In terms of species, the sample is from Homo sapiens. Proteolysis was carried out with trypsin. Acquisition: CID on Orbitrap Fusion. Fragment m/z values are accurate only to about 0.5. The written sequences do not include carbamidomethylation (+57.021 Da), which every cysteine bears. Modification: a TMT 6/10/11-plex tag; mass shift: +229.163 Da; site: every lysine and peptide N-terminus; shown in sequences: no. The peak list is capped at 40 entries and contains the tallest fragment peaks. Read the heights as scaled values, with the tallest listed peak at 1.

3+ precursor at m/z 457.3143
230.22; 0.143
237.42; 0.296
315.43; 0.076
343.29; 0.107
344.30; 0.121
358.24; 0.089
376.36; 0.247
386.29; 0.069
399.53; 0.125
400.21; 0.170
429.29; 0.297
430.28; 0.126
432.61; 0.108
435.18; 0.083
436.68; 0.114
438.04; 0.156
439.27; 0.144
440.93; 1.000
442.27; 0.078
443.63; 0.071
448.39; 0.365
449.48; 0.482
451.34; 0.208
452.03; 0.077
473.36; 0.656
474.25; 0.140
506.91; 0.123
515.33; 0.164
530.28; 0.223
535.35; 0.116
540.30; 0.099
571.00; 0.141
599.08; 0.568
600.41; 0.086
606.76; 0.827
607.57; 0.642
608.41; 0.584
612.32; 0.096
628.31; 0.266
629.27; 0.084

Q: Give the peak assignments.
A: 376.36: y1, 473.36: y2, 237.42: y2++, 535.35: y7++, 515.33: b3, 628.31: b4, 449.48: b6++, 358.24: y1-H2O, 474.25: y2 isotope

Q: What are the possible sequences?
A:
#1 ATLIIRPK 0.99

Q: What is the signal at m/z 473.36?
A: The peak at m/z 473.36 belongs to y2, i.e. the last 2 residues (PK), charge 1+.